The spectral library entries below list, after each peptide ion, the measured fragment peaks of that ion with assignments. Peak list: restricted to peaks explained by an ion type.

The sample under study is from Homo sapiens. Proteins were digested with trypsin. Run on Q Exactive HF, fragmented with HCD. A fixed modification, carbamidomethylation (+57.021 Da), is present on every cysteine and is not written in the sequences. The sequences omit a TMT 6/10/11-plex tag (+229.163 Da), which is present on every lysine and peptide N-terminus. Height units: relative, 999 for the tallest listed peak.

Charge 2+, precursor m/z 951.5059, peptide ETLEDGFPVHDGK
110.072 192 immonium H
120.081 62 immonium F
169.133 36 internal PV-CO
173.056 37 internal DG
197.128 22 internal PV
230.170 681 whole tag
253.093 108 internal HD
310.115 19 internal HDG
331.218 172 a1
334.187 37 internal PVH
359.212 365 b1
376.275 98 y1
432.266 102 a2
433.297 999 y2
442.249 33 b2-H2O
449.214 88 internal PVHD
460.260 312 b2
545.350 90 a3
548.324 312 y3
555.334 32 b3-H2O
573.345 162 b3
674.392 64 a4
684.380 23 b4-H2O
685.382 349 y4
702.387 218 b4
784.450 51 y5
799.403 55 b5-H2O
817.413 622 b5
856.424 47 b6-H2O
874.435 364 b6
881.503 466 y6
993.509 322 a7
1003.493 53 b7-H2O
1021.504 310 b7
1028.572 43 y7
1085.594 204 y8
1118.557 64 b8
1189.630 20 a9
1200.618 38 y9
1217.627 76 b9
1329.665 37 y10
1469.716 56 b11
1543.797 25 y12
P(correct): 99%

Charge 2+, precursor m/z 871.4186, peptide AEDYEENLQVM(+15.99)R
112.087 102 immonium R-NH3
136.076 66 immonium Y
157.108 55 y1-H2O
158.092 138 y1-NH3
175.119 468 y1
230.170 999 whole tag
258.156 93 y2-CH4SO
273.212 184 a1
301.207 222 b1
356.193 46 internal NLQ
357.224 69 y3-CH4SO
402.254 132 a2
430.249 204 b2
545.277 817 b3
598.368 62 y5-CH4SO
680.346 55 a4
708.340 278 b4
712.408 207 y6-CH4SO
809.388 89 a5
837.383 431 b5
839.417 818 precursor-CH4SO++
841.451 186 y7-CH4SO
938.431 66 a6
966.425 410 b6
970.493 72 y8-CH4SO
1052.475 83 a7
1080.468 526 b7
1133.558 540 y9-CH4SO
1165.557 69 a8
1193.552 227 b8
1248.585 127 y10-CH4SO
1321.610 169 b9
1377.627 116 y11-CH4SO
P(correct): 99%

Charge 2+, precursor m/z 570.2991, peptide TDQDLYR
112.087 81 immonium R-NH3
136.076 489 immonium Y
157.108 22 y1-H2O
158.092 188 y1-NH3
175.119 609 y1
230.170 337 whole tag
244.093 79 internal DQ
249.160 93 internal LY-CO
277.154 21 internal LY
303.223 35 a1
321.156 151 y2-NH3
331.217 79 b1
338.182 51 y2
339.166 16 y5-NH3++
357.177 28 internal QDL
359.120 83 internal DQD
434.240 36 y3-NH3
446.245 316 b2
451.266 480 y3
546.309 27 a3
548.284 26 y4-H2O
549.267 18 y4-NH3
566.294 31 y4
574.304 107 b3
671.320 28 b4-H2O
672.302 25 b4-NH3
676.341 33 y5-H2O
677.324 32 y5-NH3
689.330 999 b4
694.351 257 y5
774.418 53 a5
802.414 132 b5
809.378 55 y6
P(correct): 99%